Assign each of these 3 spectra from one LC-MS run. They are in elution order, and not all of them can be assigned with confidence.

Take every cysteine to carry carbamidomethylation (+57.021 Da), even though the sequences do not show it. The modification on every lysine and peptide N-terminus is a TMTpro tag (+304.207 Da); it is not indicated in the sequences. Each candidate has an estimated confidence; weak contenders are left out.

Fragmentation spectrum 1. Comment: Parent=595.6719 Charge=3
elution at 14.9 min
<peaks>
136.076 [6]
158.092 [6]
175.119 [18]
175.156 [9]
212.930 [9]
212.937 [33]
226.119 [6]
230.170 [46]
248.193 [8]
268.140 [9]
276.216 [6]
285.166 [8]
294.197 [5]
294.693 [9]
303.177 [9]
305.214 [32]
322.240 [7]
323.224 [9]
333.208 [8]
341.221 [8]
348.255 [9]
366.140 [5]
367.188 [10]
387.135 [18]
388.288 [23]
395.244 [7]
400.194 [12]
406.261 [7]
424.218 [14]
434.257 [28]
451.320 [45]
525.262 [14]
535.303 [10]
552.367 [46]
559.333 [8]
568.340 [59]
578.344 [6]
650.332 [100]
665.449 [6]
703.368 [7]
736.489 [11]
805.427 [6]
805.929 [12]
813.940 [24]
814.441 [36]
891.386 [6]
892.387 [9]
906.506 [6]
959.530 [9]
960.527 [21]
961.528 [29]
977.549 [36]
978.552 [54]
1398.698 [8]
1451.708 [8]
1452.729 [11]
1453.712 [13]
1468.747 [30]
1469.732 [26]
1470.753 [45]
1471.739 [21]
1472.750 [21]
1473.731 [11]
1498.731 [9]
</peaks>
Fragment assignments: 451.320 (y1 +K), 552.367 (y2 +T), 665.449 (y3 +I), 736.489 (y4 +A), 568.340 (y7^2 +QRD), 434.257 (b1 +E), 535.303 (b2 +T), 650.332 (b3 +D), 525.262 (b6^2 +QRD), 559.333 (y7-H2O^2), 406.261 (a1), 400.194 (DQR internal), 305.214 (cleaved tag)
First choice: ETDQRDAITK
Certainty: 0.95
Not ruled out: nothing close
Molecular formula: C63[13C]14H131N17[15N]4O26
Theoretical neutral mass: 1783.9925 Da
Taxon: Rattus norvegicus
Neutral mass: 1783.994 Da

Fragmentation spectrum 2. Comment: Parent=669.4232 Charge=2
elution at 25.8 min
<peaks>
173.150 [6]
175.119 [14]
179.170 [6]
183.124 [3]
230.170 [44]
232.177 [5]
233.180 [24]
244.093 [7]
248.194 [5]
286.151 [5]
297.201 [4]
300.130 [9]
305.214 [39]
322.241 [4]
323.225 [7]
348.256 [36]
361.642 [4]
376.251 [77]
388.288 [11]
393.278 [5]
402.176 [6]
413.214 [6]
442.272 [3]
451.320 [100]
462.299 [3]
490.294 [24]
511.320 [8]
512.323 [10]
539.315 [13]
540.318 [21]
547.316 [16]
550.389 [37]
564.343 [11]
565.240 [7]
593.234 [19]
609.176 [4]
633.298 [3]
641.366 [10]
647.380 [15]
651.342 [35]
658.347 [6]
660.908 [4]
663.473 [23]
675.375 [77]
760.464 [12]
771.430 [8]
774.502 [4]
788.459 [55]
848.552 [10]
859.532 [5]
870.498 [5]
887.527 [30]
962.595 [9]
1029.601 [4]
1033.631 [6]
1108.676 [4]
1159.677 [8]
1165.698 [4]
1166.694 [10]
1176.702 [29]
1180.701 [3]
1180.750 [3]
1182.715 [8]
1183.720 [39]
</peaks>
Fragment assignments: 451.320 (y1 +K), 550.389 (y2 +V), 663.473 (y3 +L), 848.552 (y5 +AN), 962.595 (y7 +GG), 376.251 (b1 +A), 490.294 (b3 +GG), 675.375 (b5 +AN), 788.459 (b6 +L), 887.527 (b7 +V), 658.347 (b5-NH3), 771.430 (b6-NH3), 870.498 (b7-NH3), 348.256 (a1), 462.299 (a3), 647.380 (a5), 760.464 (a6), 859.532 (a7), 660.908 (precursor-NH3^2), 300.130 (GGAN internal), 305.214 (cleaved tag)
First choice: AGGANLVK
Certainty: 0.60
Not ruled out: nothing close
Neutral mass: 1336.832 Da

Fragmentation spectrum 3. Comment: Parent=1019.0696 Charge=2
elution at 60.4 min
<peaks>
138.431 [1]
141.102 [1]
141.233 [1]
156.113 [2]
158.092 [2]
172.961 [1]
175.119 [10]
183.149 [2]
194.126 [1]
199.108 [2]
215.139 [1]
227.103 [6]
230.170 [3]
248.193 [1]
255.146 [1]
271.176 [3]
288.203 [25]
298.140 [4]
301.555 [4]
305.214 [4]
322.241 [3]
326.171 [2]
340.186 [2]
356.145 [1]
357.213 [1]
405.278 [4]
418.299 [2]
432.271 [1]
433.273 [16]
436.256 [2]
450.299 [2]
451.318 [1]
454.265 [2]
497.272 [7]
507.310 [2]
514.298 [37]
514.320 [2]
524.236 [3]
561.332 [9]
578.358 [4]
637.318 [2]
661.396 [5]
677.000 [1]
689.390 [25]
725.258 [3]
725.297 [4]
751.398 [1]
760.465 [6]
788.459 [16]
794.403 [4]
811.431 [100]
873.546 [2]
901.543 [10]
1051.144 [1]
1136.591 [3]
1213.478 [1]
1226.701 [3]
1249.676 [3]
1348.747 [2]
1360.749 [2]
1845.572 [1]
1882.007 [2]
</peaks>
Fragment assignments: 175.119 (y1 +R), 288.203 (y2 +I), 514.298 (y4 +PE), 811.431 (y7 +PAE), 1136.591 (y10 +PLD), 1249.676 (y11 +L), 1348.747 (y12 +V), 433.273 (b1 +Q), 561.332 (b2 +Q), 689.390 (b3 +Q), 788.459 (b4 +V), 901.543 (b5 +L), 1226.701 (b8 +PLD), 158.092 (y1-NH3), 271.176 (y2-NH3), 497.272 (y4-NH3), 794.403 (y7-NH3), 405.278 (a1), 661.396 (a3), 760.465 (a4), 873.546 (a5), 199.108 (EP-CO internal), 227.103 (EP internal), 298.140 (PAE internal), 326.171 (PLD internal), 340.186 (PEI internal), 356.145 (EPE internal), 524.236 (PAEPE internal), 637.318 (PAEPEI internal), 305.214 (cleaved tag)
First choice: QQQVLPLDPAEPEIR
Certainty: 0.98
Not ruled out: nothing close
Molecular formula: C84[13C]7H150N22[15N]2O28
Theoretical neutral mass: 2036.1227 Da
Taxon: Rattus norvegicus
Neutral mass: 2036.125 Da

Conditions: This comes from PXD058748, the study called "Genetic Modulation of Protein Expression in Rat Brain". The sample was sourced from Rattus norvegicus. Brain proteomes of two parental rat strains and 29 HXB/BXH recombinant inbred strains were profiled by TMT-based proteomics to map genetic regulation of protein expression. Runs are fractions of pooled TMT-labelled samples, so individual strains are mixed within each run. Recorded for this sample: material: whole brain. The proteins were cleaved with trypsin. Recorded with HCD fragmentation (instrument: Orbitrap Fusion).